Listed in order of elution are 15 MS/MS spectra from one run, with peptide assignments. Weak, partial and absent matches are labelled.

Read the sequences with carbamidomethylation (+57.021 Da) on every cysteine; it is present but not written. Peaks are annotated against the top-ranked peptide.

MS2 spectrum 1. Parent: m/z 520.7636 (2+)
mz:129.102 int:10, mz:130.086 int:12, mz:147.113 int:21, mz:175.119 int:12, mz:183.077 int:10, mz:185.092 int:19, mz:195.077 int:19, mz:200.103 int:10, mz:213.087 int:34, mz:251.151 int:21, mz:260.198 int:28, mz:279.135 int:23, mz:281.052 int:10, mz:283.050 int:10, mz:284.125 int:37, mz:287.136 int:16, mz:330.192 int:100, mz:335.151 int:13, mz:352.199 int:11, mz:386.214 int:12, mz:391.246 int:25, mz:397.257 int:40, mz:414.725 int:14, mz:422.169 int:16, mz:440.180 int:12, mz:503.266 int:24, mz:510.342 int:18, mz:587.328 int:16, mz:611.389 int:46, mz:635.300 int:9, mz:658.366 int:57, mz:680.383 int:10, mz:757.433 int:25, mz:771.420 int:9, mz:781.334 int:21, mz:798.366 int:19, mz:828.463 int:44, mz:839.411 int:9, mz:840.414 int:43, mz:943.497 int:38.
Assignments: y1 = 147.113 | y2 = 260.198 | y3 = 397.257 | y4 = 510.342 | y5 = 611.389 | y6 = 771.420 | y6(2+) = 386.214 | y7(2+) = 414.725 | b2 = 213.087 | b7 = 781.334 | y1-18 = 129.102 | y1-17 = 130.086 | b2-18 = 195.077 | a2 = 185.092 | int TIH = 352.199
Candidates, best first: {"[-17.0265]-QTGCTIHLK": "confident, 99%"}
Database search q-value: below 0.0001 | Precursor neutral mass: 1039.513 Da

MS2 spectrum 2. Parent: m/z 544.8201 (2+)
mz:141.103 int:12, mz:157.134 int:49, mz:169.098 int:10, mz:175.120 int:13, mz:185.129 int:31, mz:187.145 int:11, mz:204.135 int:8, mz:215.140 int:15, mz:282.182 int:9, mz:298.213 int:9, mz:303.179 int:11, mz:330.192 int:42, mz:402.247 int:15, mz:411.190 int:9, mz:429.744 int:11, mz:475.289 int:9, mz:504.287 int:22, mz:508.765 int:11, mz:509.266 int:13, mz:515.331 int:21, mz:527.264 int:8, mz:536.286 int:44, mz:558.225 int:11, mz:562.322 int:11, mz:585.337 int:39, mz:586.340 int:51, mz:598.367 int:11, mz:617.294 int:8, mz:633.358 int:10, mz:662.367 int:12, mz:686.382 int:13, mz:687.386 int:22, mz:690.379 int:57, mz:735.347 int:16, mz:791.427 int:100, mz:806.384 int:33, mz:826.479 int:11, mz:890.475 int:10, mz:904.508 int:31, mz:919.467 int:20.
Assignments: y2 = 204.135 | y5 = 475.289 | y6 = 562.322 | y7 = 633.358 | y8 = 690.379 | y9 = 791.427 | y10 = 904.508 | b2 = 185.129 | b3 = 298.213 | a2 = 157.134
Candidates, best first: {"ALITGASTGIGK": "confident, 99%"}
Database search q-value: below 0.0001 | Precursor neutral mass: 1087.626 Da
Looks chimeric with: APLACLSEAR (2+, m/z 544.28): b2 = 169.098 | y1 = 175.120 | b3 = 282.182 | y6 = 735.347 | y7 = 806.384 | y8 = 919.467

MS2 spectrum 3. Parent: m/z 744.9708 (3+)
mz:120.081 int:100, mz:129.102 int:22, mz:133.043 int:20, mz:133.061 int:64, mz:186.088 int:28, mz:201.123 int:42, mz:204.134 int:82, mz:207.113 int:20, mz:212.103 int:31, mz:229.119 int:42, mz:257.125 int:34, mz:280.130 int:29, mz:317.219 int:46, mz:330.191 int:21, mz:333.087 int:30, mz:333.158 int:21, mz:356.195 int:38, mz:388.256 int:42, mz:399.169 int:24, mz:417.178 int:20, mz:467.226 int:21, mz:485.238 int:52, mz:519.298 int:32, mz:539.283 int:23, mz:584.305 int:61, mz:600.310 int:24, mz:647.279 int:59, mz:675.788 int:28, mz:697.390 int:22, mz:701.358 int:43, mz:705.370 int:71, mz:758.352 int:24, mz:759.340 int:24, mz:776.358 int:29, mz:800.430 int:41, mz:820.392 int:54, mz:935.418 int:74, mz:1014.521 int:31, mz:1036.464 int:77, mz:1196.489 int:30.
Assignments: y1 = 133.061 | y2 = 280.130 | b2 = 186.088 | b3 = 333.158 | b7 = 776.358 | b4-17 = 417.178 | b7-18 = 758.352 | b7-17 = 759.340 | int CGD = 333.087 | imm(F) = 120.081 | imm(C(cam)) = 133.043
Candidates, best first: {"QGFTIDNPNATGSCACGDSFN": "fairly confident, 90%"}
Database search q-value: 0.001 | Precursor neutral mass: 2231.891 Da
Looks chimeric with: VEAGQVIADGPCTDDGEMALGK (3+, m/z 745.01): y2 = 204.134 | b2 = 229.119 | y3 = 317.219 | y4 = 388.256 | b5 = 485.238 | y5 = 519.298 | b6 = 584.305 | b7 = 697.390 | y8 = 820.392 | y9 = 935.418 | y10 = 1036.464 | y11 = 1196.489

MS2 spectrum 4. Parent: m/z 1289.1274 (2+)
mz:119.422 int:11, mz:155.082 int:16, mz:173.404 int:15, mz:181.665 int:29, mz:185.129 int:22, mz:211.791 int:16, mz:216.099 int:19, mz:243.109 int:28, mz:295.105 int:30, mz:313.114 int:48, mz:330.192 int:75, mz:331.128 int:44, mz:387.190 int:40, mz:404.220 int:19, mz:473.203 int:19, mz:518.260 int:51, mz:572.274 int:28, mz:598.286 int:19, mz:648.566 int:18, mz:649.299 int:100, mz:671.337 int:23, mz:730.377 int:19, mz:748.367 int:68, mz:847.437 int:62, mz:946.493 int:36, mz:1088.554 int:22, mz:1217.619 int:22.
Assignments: y3 = 404.220 | y4 = 518.260 | y5 = 649.299 | y6 = 748.367 | y7 = 847.437 | y8 = 946.493 | b4 = 331.128 | y3-17 = 387.190 | b4-18 = 313.114 | b7-18 = 598.286 | int SQ = 216.099 | int NQ = 243.109
Candidates, best first: {"GDGTITAGSASQISDGAAAVVVMNQEK": "fairly confident, 90%"}
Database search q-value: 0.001 | Precursor neutral mass: 2576.240 Da

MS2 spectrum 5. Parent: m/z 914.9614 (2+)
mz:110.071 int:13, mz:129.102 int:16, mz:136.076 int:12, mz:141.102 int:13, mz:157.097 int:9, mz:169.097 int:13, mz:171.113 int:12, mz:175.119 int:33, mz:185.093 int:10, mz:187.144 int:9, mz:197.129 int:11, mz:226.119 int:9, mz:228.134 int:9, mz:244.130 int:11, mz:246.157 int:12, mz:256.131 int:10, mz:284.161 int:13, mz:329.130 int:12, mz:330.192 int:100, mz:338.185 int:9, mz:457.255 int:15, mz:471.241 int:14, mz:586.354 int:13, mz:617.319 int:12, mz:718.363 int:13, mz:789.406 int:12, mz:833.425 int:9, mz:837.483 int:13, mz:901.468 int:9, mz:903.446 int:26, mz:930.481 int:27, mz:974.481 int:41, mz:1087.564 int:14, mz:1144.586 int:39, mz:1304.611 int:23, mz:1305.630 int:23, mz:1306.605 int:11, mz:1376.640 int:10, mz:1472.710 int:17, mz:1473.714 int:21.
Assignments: y1 = 175.119 | y2 = 246.157 | y5 = 617.319 | y6 = 718.363 | y7 = 789.406 | y8 = 903.446 | y9 = 974.481 | y10 = 1087.564 | y11 = 1144.586 | y12 = 1304.611 | y14 = 1472.710 | b2 = 171.113 | int GVS-18 = 226.119 | int GVS = 244.130 | int SPA = 256.131 | int VSP = 284.161 | int PAC = 329.130 | y14 isotope = 1473.714
Candidates, best first: {"LGVSPACGLANATGQWAR": "confident, 99%"}
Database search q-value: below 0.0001 | Precursor neutral mass: 1827.908 Da

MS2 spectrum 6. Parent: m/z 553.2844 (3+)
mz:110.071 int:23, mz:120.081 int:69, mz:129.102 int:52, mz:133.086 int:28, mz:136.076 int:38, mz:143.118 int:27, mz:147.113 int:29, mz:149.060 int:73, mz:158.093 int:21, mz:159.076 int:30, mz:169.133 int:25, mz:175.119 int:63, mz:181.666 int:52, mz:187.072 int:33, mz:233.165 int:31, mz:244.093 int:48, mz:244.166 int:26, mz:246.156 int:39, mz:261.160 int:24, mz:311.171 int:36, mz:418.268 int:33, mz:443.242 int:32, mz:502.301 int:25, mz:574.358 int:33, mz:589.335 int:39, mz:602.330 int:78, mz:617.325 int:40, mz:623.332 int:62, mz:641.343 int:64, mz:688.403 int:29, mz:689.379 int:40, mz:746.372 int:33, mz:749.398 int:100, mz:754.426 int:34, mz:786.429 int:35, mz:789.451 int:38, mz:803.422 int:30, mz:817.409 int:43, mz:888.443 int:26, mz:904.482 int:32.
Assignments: y1 = 175.119 | y4 = 502.301 | y5 = 617.325 | y6 = 746.372 | y7 = 817.409 | y8 = 888.443 | b2 = 187.072 | y1-17 = 158.093 | a2 = 159.076
Candidates, best first: {"GELAQISAAAEDEVVR": "fairly confident, 90%"}
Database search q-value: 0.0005 | Precursor neutral mass: 1656.831 Da
Looks chimeric with: KWGAPTITNDGVSIAK (3+, m/z 553.30): y1 = 147.113 | y4 = 418.268 | b4 = 443.242 | y6 = 574.358 | b6 = 641.343 | b7 = 754.426 | y8 = 803.422

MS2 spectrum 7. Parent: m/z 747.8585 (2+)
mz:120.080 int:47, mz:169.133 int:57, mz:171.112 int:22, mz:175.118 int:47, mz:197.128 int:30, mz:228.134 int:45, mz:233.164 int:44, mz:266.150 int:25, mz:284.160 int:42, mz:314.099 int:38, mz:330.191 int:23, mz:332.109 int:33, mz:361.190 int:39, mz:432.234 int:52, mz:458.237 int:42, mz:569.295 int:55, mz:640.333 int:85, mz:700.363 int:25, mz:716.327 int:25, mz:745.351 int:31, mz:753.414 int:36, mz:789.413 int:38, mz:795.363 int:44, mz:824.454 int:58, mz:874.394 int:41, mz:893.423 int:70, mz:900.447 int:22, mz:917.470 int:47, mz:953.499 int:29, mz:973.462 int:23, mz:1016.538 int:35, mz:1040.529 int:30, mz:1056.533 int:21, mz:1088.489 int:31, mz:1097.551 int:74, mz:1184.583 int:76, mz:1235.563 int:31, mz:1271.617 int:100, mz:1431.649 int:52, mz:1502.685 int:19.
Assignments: y1 = 175.118 | y7 = 789.413 | y8 = 917.470 | y9 = 1016.538 | b3 = 332.109 | y8-17 = 900.447 | b3-18 = 314.099 | imm(F) = 120.080
Candidates, best first: {"DDTFVQTLVDEGR": "fairly confident, 90%"}
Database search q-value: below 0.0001 | Precursor neutral mass: 1493.702 Da

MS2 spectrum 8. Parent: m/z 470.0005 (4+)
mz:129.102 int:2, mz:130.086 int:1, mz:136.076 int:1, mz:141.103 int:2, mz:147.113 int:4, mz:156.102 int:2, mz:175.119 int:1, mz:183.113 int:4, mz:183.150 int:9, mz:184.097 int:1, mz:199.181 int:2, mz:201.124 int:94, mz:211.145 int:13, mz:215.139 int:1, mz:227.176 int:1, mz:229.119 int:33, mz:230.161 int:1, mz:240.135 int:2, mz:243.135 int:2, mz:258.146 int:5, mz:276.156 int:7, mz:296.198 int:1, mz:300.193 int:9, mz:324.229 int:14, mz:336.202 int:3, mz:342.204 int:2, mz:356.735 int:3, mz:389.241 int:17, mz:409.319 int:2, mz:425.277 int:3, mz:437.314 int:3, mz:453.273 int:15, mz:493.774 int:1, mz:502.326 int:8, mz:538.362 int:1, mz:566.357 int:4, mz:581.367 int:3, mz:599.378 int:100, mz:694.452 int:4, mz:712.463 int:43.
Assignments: y1 = 175.119 | y3(2+) = 230.161 | y5(2+) = 336.202 | y8(2+) = 493.774 | b2 = 243.135 | a2 = 215.139 | imm(Y) = 136.076
Candidates, best first: {"EISVAYEVLSDPDKRR": "fairly confident, 90%"}
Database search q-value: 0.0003 | Precursor neutral mass: 1875.973 Da

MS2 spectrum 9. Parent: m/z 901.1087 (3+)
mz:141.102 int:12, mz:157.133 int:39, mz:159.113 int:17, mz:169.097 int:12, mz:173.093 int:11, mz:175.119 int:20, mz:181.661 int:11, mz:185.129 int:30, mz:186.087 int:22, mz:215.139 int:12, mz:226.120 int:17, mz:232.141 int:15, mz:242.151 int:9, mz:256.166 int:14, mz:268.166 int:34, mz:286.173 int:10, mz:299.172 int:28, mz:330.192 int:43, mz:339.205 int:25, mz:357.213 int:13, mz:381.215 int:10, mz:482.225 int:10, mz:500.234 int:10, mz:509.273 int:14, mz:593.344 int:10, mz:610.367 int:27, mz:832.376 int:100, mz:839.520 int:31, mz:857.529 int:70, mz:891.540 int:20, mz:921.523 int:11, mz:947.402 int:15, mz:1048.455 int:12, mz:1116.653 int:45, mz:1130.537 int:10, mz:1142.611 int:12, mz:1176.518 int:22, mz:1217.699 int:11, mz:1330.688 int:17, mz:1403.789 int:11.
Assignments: y1 = 175.119 | y2 = 232.141 | y8 = 832.376 | y9 = 947.402 | y10 = 1048.455 | y12 = 1176.518 | b2-18 = 169.097 | b5-18 = 500.234 | a2 = 159.113 | int LGA = 242.151 | int PAV = 268.166 | int LQG = 299.172
Candidates, best first: {"SVETTLQGLTDPAVLGATDPACSANGR": "tentative, 60%"}
Precursor neutral mass: 2700.304 Da

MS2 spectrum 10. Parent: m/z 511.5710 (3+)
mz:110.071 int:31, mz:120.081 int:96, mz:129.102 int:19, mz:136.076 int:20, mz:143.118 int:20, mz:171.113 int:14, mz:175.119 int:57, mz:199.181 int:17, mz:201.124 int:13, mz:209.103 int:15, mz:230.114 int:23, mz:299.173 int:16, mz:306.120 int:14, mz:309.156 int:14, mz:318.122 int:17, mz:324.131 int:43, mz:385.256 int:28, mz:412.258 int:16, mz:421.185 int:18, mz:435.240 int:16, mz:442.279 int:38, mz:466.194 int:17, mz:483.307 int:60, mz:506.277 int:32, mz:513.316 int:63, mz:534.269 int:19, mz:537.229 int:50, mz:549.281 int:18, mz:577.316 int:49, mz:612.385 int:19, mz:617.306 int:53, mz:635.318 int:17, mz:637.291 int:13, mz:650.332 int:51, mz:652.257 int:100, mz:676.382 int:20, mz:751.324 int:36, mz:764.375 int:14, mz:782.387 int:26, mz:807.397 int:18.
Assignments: y1 = 175.119 | y3 = 466.194 | y4 = 537.229 | y5 = 652.257 | y6 = 751.324 | b2 = 209.103 | b3 = 324.131 | b4 = 421.185 | b5 = 534.269 | b6 = 635.318 | b7 = 782.387 | y2-17 = 318.122 | b3-18 = 306.120 | b6-18 = 617.306 | b6-18(2+) = 309.156 | b7-18 = 764.375 | imm(H) = 110.071 | imm(F) = 120.081
Candidates, best first: {"HADPLTFVDAMCR": "confident, 99%"}
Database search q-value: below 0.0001 | Precursor neutral mass: 1531.691 Da
Looks chimeric with: TQLLTVAEVAALM[+15.9949]R (3+, m/z 511.29): b2 = 230.114 | y3 = 435.240 | y4 = 506.277 | y5 = 577.316 | y6 = 676.382

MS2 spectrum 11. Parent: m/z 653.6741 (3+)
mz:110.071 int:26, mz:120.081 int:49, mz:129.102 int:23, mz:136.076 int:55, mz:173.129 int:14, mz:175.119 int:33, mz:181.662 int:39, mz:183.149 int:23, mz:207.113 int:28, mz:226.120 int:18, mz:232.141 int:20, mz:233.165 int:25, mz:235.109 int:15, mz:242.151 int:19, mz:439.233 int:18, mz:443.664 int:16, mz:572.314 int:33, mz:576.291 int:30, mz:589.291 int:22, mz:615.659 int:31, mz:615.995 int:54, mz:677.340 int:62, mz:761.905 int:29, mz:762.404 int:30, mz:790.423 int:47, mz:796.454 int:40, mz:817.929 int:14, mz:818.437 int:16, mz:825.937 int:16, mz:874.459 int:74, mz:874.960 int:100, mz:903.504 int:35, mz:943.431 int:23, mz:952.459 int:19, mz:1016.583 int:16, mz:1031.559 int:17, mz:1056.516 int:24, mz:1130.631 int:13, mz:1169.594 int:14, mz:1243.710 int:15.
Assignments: y1 = 175.119 | y3 = 439.233 | y4 = 576.291 | y5 = 677.340 | y6 = 790.423 | y7 = 903.504 | y8 = 1016.583 | y11 = 1243.710 | b2 = 235.109 | b9 = 943.431 | b10 = 1056.516 | b11 = 1169.594 | a2 = 207.113 | imm(H) = 110.071 | imm(Y) = 136.076
Candidates, best first: {"YAESQHGGILLITHYTR": "confident, 99%"}
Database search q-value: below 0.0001 | Precursor neutral mass: 1958.000 Da

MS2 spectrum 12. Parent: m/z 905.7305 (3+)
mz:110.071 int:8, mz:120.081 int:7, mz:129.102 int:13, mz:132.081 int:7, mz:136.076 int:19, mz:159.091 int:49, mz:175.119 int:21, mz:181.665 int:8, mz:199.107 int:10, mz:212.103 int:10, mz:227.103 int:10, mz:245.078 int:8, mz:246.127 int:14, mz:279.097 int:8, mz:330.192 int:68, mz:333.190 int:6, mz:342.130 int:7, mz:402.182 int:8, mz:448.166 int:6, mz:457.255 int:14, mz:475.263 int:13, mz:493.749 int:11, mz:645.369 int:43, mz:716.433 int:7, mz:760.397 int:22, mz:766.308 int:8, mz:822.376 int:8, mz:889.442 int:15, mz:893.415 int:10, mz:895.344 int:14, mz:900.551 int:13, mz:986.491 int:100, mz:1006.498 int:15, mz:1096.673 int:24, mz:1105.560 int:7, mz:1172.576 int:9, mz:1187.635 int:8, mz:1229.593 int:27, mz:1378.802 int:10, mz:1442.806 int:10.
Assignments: y1 = 175.119 | y3 = 333.190 | y5 = 475.263 | y7 = 645.369 | y8 = 760.397 | y9 = 889.442 | y10 = 986.491 | y10(2+) = 493.749 | y11 = 1172.576 | y12 = 1229.593 | b3 = 402.182 | b6 = 766.308 | b7 = 895.344 | y5-18 = 457.255 | a2 = 246.127 | int PE-28 = 199.107 | int PE = 227.103 | int DE = 245.078 | int YD = 279.097 | int PED = 342.130 | imm(F) = 120.081 | imm(Y) = 136.076 | imm(W) = 159.091
Candidates, best first: {"CIQCGFEYDEALGWPEDGIAAGTR": "confident, 99%"}
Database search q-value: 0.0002 | Precursor neutral mass: 2714.170 Da

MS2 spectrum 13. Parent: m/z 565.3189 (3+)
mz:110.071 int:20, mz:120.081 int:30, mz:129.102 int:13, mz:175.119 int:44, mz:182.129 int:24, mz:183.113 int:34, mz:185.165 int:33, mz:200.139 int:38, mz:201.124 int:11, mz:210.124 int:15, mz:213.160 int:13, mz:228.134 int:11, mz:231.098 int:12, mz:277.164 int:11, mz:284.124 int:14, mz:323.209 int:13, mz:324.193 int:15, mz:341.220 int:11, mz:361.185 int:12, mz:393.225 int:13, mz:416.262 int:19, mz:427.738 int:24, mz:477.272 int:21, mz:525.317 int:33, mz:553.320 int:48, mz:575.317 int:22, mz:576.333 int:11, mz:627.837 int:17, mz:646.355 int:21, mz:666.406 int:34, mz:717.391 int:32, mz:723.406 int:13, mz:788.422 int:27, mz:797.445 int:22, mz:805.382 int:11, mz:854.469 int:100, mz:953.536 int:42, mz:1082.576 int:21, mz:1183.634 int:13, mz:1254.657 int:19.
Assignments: y1 = 175.119 | y3 = 416.262 | y4 = 553.320 | y4(2+) = 277.164 | y5 = 666.406 | y6 = 797.445 | y7 = 854.469 | y7(2+) = 427.738 | y8 = 953.536 | y8(2+) = 477.272 | y9 = 1082.576 | y10 = 1183.634 | y11 = 1254.657 | y11(2+) = 627.837 | b2 = 228.134 | b3 = 341.220 | b2-18 = 210.124 | b3-18 = 323.209 | b3-17 = 324.193 | b7-18 = 723.406 | a2 = 200.139 | int VL-28 = 185.165 | int VL = 213.160 | int TE = 231.098 | imm(H) = 110.071
Candidates, best first: {"QVLVATEVGMLHQLR": "confident, 99%"}
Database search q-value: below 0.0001 | Precursor neutral mass: 1692.935 Da
Looks chimeric with: VSITDAAM[+15.9949]VAAATLADR (3+, m/z 564.63): y3 = 361.185 | y5 = 575.317 | y6 = 646.355 | y7 = 717.391 | y8 = 788.422 | b8 = 805.382

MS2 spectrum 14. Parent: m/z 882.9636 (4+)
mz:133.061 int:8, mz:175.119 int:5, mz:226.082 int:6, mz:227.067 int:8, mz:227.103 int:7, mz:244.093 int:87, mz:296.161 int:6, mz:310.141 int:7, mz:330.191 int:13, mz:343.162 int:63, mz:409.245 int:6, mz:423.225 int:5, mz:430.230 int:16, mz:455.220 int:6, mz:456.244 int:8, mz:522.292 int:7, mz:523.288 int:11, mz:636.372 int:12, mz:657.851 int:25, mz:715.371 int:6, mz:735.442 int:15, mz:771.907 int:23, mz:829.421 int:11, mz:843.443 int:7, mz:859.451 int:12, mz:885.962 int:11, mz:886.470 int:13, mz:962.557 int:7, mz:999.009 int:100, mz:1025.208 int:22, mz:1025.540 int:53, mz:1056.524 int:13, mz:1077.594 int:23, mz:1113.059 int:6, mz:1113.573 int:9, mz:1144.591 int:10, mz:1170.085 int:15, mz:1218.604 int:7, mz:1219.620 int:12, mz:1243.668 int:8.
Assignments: y1 = 175.119 | y7 = 859.451 | y7(2+) = 430.230 | y12(2+) = 657.851 | y14(2+) = 771.907 | y15(2+) = 829.421 | y16(2+) = 885.962 | y18(2+) = 999.009 | y19(2+) = 1056.524 | y20(2+) = 1113.059 | y21(2+) = 1170.085 | y22(2+) = 1219.620 | y28(3+) = 1025.208 | b2 = 244.093 | b3 = 343.162 | b4 = 456.244 | b2-18 = 226.082 | b2-17 = 227.067 | int PE = 227.103 | int PPT = 296.161 | int IPPT = 409.245 | int PPTLN = 523.288 | int PPTLNL = 636.372 | y16(2+) isotope = 886.470 | y28(3+) isotope = 1025.540
Candidates, best first: {"DQVIPPTLNLVNLDPEIDLDVVAGEPRPGNYR": "fairly confident, 90%"}
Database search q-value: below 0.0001 | Precursor neutral mass: 3527.825 Da

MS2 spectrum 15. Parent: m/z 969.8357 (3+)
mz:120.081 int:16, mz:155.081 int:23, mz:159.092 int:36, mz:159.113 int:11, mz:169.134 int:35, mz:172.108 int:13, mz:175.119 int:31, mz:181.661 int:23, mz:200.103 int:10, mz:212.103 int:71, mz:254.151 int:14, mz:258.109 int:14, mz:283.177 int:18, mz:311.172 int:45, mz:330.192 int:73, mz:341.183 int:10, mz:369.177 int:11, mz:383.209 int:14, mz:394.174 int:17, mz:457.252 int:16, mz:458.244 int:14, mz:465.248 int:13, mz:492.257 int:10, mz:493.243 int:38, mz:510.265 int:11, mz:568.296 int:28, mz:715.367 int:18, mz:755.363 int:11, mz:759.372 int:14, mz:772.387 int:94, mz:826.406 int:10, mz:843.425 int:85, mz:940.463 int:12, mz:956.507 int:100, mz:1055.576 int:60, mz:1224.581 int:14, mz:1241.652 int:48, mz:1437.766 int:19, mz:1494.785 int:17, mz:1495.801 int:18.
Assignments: y1 = 175.119 | y5 = 568.296 | y6 = 715.367 | y7 = 772.387 | y9 = 956.507 | y10 = 1055.576 | y11 = 1241.652 | y13 = 1437.766 | y14 = 1494.785 | b2 = 200.103 | b5 = 510.265 | b8 = 843.425 | y7-17 = 755.363 | b4-17 = 394.174 | b5-18 = 492.257 | b5-17 = 493.243 | b8-17 = 826.406 | b9-18 = 940.463 | a2 = 172.108 | int GP = 155.081 | int PN = 212.103 | int GPV = 254.151 | int PNV = 311.172 | int VDGP = 369.177 | int PVW = 383.209 | imm(F) = 120.081 | imm(W) = 159.092 | y14 isotope = 1495.801
Candidates, best first: {"QAPNVFSVDGPVTTGPVWVLAGFGAQHR": "fairly confident, 90%"}
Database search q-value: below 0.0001 | Precursor neutral mass: 2906.485 Da

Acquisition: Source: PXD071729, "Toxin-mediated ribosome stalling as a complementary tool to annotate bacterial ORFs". Organism: Mycobacterium tuberculosis H37Rv. Peptides were produced with trypsin as the protease. Instrument for these spectra: Orbitrap Eclipse.